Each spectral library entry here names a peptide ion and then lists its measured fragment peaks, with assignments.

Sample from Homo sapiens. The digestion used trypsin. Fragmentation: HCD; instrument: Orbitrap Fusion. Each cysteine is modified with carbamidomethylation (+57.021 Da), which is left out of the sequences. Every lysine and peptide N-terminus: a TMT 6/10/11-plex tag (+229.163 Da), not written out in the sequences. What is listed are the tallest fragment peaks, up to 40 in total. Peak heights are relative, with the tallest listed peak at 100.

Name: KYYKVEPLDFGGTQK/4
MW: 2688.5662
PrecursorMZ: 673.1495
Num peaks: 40
120.081 19 imm F
136.076 18 imm Y
230.170 26 cleaved tag
376.276 74 y(1)
447.313 47
472.808 20
500.313 35 b(6)+++
504.334 44 y(2)
532.999 17
570.357 18 b(8)+++
605.383 16 y(3)
608.701 100 b(9)+++
617.419 16
650.134 18
657.726 15 b(10)+++
658.058 23 b(10)+++ iso1
662.404 27 y(4)
668.384 16
668.648 19 precursor-H2O++++
668.898 40 precursor-NH3++++
669.148 38 precursor-NH3++++ iso1
676.731 21 b(11)+++
677.065 30 b(11)+++ iso1
695.737 15 b(12)+++
696.073 23 b(12)+++ iso1
719.426 47 y(5)
749.967 29 b(6)++
750.468 31 b(6)++ iso1
844.824 13
848.435 23
866.491 27 y(6)
908.485 15
912.549 65 b(9)++
931.517 20
974.510 15
981.521 17 y(7)
986.585 14
1014.595 15 b(11)++
1043.104 13 b(12)++
1067.041 22
Assignment confidence: confident, 99%

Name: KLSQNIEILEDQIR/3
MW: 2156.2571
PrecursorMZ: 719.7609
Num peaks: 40
173.456 38
175.119 32 y(1)
230.170 33 cleaved tag
236.092 10
248.180 13
264.086 10
280.221 9
376.276 14
394.276 13 b(3)++
416.261 45 y(3)
444.308 16
458.307 15 b(4)++
501.328 14
515.326 73 b(5)++
528.372 12
531.290 23 y(4)
557.871 26
571.869 42 b(6)++
572.324 10
636.390 100 b(7)++
660.331 20 y(5)
692.932 55 b(8)++
713.757 26 precursor-H2O+++
714.087 63 precursor-NH3+++
749.478 19 b(9)++
768.444 15
773.416 39 y(6)
810.433 11
814.000 11 b(10)++
836.979 10
871.511 33 b(11)++
886.501 35 y(7)
907.548 14
935.542 13 b(12)++
1000.075 14
1000.575 51
1008.537 17
1015.542 58 y(8)
1128.630 18 y(9)
1242.667 12 y(10)
Assignment confidence: confident, 99%